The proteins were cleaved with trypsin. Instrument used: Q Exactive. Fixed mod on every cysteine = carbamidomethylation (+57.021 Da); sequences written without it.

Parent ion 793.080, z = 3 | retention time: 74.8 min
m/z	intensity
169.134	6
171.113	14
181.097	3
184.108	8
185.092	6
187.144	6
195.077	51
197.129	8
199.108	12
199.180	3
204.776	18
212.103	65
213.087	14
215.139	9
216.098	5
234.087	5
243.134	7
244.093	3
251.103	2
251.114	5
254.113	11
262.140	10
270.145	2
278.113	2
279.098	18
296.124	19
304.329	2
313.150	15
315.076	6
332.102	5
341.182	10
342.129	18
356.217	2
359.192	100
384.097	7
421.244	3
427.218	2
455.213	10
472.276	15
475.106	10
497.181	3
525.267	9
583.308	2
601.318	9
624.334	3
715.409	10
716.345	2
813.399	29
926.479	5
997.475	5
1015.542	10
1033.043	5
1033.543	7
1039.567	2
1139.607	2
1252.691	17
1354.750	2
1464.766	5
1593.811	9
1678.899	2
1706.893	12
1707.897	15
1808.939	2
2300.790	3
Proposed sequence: NPTPTAQTLREELLPDELPDK (prob. 0.99)
PTMs: none | Chemical formula: C103H169N27O37 | Share of listed intensity explained: 68% | Bond coverage: 10 of 20 | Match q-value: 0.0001 | Order taken from the database: N1-P2, P4-E12, D20-K21
Marked peaks:
* 171.113 = PT-CO internal
* 181.097 = PT-H2O internal
* 184.108 = a2
* 185.092 = PD-CO internal
* 187.144 = TL-CO internal
* 195.077 = b2-NH3
* 197.129 = TL-H2O internal
* 199.108 = PT internal
* 212.103 = b2
* 213.087 = PD internal
* 215.139 = TL internal
* 243.134 = EL internal
* 262.140 = y2
* 270.145 = PTA internal
* 296.124 = b3-NH3
* 313.150 = b3
* 341.182 = y3-H2O
* 342.129 = PDE internal
* 356.217 = ELL internal
* 359.192 = y3
* 455.213 = LPDE internal
* 472.276 = y4
* 583.308 = y5-H2O
* 601.318 = y5
* 716.345 = y6
* 813.399 = y7
* 926.479 = y8
* 1033.043 = y18²⁺
* 1033.543 = y18²⁺ M+1
* 1039.567 = y9